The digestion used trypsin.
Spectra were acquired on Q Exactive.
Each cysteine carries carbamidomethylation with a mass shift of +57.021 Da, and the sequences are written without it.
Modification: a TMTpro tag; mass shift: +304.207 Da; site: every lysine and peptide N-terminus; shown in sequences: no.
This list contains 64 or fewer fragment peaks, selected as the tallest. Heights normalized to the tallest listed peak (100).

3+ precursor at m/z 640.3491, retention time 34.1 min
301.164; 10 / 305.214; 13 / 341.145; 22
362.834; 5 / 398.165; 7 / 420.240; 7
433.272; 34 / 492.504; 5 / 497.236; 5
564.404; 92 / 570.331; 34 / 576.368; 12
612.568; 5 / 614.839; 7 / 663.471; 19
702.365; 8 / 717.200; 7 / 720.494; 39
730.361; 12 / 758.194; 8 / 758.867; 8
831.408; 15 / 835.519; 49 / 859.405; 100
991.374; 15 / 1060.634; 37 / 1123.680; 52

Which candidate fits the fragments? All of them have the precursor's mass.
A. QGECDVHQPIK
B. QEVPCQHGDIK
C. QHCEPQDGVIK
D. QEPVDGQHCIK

(C)

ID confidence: 99%
Marked peaks: 564.404 -> y2, 663.471 -> y3, 720.494 -> y4, 835.519 -> y5, 1060.634 -> y7, 433.272 -> b1, 570.331 -> b2, 730.361 -> b3, 859.405 -> b4, 702.365 -> a3, 831.408 -> a4, 341.145 -> internal-PQD, 398.165 -> internal-PQDG, 497.236 -> internal-PQDGV, 305.214 -> whole tag